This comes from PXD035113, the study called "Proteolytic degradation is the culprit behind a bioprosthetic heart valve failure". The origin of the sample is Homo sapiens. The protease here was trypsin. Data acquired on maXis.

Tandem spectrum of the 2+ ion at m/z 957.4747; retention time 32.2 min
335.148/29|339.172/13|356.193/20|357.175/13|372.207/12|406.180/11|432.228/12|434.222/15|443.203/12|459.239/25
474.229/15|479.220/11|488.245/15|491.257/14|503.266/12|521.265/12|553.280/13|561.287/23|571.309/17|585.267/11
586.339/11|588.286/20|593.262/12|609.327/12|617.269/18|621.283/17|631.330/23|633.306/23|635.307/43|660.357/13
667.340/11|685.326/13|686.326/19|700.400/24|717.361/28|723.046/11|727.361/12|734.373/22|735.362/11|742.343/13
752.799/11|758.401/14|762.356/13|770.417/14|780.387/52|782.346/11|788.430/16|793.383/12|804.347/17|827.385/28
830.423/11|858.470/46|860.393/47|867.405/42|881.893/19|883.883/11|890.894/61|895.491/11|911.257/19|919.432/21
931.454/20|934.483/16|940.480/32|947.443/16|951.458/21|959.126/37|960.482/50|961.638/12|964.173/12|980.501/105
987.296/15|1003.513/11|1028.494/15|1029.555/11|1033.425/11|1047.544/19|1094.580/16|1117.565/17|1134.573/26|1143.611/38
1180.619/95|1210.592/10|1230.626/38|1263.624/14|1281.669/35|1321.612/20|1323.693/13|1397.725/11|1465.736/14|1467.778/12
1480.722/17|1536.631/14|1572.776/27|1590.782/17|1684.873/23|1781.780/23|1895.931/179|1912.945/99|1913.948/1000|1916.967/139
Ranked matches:
#1 LGYNANTSILSFQAVC[+57.0215]R | 0.90
Mods: carbamidomethylation on C16
Chemical formula: C83H132N24O26S
Calculated mass: 1912.9465 Da
Explained intensity: 44%
Bonds covered: 8 of 16
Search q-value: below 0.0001
Protein: Complement factor H-related protein 3 (CFHR3, Q02985)
Protein's organism: Homo sapiens
Measured neutral mass: 1912.935 Da
Order taken from the database: L1-N6, S8-I9, Q13-A14, C16-R17
Fragment matches: 335.148: y2, 434.222: y3, 633.306: b6, 780.387: y6, 804.347: b8-17, 867.405: y7, 980.501: y8, 1029.555: b10-18, 1047.544: b10, 1117.565: b11-17, 1134.573: b11, 1180.619: y10, 1263.624: b12-18, 1281.669: b12, 1480.722: b14, 1913.948: precursor